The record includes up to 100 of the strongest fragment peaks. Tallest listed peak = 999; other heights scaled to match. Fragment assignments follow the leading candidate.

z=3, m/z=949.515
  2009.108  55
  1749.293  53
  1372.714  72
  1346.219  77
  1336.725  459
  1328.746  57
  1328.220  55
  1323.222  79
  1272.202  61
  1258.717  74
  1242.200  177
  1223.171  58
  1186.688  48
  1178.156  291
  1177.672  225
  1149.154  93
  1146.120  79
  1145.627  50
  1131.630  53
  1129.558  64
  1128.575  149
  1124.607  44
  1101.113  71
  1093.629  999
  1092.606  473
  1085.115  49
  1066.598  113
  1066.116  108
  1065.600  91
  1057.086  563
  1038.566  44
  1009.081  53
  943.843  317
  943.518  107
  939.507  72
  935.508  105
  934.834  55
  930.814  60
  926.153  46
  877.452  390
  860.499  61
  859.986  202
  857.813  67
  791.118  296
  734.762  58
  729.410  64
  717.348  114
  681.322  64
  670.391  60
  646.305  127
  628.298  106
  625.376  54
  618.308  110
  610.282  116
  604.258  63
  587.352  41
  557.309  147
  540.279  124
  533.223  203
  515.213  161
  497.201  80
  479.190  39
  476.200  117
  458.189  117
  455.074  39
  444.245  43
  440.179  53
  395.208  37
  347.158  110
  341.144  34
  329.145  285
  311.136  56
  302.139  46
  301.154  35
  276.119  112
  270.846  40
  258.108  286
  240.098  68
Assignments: y5 at 557.309 | y6 at 670.391 | y10 at 1093.629 | y11^2 at 625.376 | y15^2 at 859.986 | y19^2 at 1065.600 | y20^2 at 1101.113 | y24^3 at 857.813 | b3 at 276.119 | b4 at 347.158 | b5 at 476.200 | b6 at 533.223 | b7 at 646.305 | b8 at 717.348 | b12 at 1128.575 | b14 at 1372.714 | b17^2 at 877.452 | b22^2 at 1145.627 | b25^2 at 1272.202 | b26^2 at 1336.725 | y5-NH3 at 540.279 | y13-NH3^2 at 729.410 | y19-NH3^2 at 1057.086 | y20-NH3^2 at 1092.606 | y21-NH3^2 at 1149.154 | y22-NH3^2 at 1177.672 | y23-NH3^2 at 1242.200 | b3-H2O at 258.108 | b4-H2O at 329.145 | b5-H2O at 458.189 | b6-H2O at 515.213 | b7-H2O at 628.298 | b26-NH3^2 at 1328.220 | a7 at 618.308 | parent-H2O^3 at 943.518 | parent-NH3^3 at 943.843 | TAE internal at 302.139 | b22^2 iso1 at 1146.120
Proposed sequence: SSTAEGIAPSARPFPQRPLVNLPGVER
Reliability: very high, 99%
Other possibilities: -
Mods: none; Molecular formula: C125H204N38O38; Theoretical neutral mass: 2845.5199 Da; Share of listed intensity explained: 71%; Cleavages seen: 14 of 26; Protein match: Ribosomal protein S8 (LtaPh_1808100, A0A640KDX6); Protein positions: 93-119; Species: Leishmania tarentolae; Neutral mass: 2845.523 Da

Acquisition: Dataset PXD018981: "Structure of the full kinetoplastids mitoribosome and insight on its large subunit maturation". Species listed for the study: Leishmania tarentolae and Trypanosoma cruzi cruzi. Enzyme: trypsin. The mass spectrometer used was Q Exactive, with HCD as the fragmentation method.